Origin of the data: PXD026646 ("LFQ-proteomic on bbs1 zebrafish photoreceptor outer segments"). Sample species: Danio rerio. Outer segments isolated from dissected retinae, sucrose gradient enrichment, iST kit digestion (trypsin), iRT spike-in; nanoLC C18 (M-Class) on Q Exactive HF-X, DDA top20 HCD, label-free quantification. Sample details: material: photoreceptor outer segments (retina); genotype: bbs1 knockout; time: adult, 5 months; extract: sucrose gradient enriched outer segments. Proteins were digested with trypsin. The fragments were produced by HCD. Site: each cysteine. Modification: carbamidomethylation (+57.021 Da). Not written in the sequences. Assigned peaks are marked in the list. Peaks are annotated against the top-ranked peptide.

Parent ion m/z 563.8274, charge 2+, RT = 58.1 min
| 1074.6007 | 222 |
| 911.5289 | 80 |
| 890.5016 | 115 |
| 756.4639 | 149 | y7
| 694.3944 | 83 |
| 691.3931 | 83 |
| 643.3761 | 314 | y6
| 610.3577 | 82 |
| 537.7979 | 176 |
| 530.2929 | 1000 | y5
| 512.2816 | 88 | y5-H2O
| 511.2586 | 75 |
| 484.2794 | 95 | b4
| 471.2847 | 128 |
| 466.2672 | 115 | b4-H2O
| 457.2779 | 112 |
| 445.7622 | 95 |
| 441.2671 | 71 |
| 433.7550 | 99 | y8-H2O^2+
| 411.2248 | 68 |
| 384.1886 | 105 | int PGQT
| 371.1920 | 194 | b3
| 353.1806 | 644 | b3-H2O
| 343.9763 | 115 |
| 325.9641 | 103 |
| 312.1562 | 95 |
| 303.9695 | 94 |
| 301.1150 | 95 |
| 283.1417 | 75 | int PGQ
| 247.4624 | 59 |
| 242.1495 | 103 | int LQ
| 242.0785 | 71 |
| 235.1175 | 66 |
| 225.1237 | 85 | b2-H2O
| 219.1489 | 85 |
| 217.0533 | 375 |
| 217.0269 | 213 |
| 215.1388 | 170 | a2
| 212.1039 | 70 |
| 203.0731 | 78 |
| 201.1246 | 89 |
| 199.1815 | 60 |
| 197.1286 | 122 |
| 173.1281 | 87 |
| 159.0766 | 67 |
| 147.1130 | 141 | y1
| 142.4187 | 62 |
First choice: ELQLIPGQTK
Confidence: strong
Elemental formula: C50H87N13O16; Precursor mass error: +0.8 ppm; Matched intensity: 50%; Cleavages seen: 4 of 9; From protein: Protein 4.1 (epb41a, A0AC58I125); Taxon: Danio rerio; Residues whose order the peaks leave open: E1-Q3, P6-T9